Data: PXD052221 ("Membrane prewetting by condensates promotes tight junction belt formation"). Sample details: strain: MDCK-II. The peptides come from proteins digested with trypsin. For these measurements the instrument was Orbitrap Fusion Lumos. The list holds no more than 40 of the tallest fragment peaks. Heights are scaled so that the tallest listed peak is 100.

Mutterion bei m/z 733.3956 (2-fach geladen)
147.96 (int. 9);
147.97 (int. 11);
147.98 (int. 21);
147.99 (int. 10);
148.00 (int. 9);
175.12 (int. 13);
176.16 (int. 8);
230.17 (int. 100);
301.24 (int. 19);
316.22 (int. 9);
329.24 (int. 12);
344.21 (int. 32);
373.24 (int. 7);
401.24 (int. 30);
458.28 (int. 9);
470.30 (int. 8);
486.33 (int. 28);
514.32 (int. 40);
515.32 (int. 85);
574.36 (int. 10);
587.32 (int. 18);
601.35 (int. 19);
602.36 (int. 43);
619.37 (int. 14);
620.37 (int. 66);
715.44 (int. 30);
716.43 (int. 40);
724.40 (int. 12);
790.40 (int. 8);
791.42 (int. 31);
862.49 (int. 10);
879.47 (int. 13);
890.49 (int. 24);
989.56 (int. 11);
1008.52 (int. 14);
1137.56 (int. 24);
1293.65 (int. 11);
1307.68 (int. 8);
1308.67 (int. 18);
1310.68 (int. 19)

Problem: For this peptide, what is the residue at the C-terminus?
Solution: R (arginine).

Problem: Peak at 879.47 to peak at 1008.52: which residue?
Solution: The gap is 129.05, which matches glutamate (E), residue mass 129.04.

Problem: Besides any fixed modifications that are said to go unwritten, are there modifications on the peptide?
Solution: Yes. What should be reported: a TMT 6/10/11-plex tag on the N-terminus.

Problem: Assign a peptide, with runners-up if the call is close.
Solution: (tmt)-VEEFGVVSNTR - near certain, 99%

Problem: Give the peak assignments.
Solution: 230.17: intact tag | 791.42: b5+ | 1137.56: y10+ | 890.49: b6+ | 301.24: a1+ | 587.32: b3+ | 1008.52: y9+ | 879.47: y8+ | 175.12: y1+ | 724.40: p-H2O++ | 329.24: b1+ | 989.56: b7+ | 862.49: a6+ | 458.28: b2+

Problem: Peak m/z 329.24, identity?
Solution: m/z 329.24 is labelled b1+, which refers to the first residue (V), charge 1+.

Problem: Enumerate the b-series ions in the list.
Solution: b1, b2, b3, b5, b6 and b7.

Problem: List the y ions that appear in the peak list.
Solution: y1, y8, y9 and y10.